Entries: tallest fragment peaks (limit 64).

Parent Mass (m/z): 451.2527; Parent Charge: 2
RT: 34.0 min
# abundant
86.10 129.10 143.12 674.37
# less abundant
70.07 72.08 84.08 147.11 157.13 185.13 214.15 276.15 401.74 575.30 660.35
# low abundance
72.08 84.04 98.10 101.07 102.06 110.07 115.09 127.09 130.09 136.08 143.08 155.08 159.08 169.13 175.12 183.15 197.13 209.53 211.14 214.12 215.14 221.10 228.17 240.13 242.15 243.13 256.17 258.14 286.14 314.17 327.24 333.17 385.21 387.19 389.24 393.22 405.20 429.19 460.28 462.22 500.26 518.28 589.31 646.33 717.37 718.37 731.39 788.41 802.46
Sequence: (cam)-LAAALEEK 0.60
Fragment assignments: immonium E-H2O = 84.04, immonium K-NH3 = 84.08, immonium L/I = 86.10, immonium E = 102.06, y1-H2O = 129.10, y1-NH3 = 130.09, a1 = 143.12, y1 = 147.11, AAA internal = 214.12, a2 = 214.15, b2 = 242.15, AAL internal = 256.17, y2-H2O = 258.14, y2 = 276.15, ALE internal = 314.17, AALE internal = 385.21, y3-H2O = 387.19, y3 = 405.20, y4 = 518.28, y5 = 589.31, y6 = 660.35, y7 = 731.39

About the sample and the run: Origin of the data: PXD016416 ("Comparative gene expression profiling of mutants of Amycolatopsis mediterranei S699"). The origin of the sample is Amycolatopsis mediterranei S699. Recorded for this sample: material: cells. Proteins were digested with trypsin. MS instrument: Q Exactive.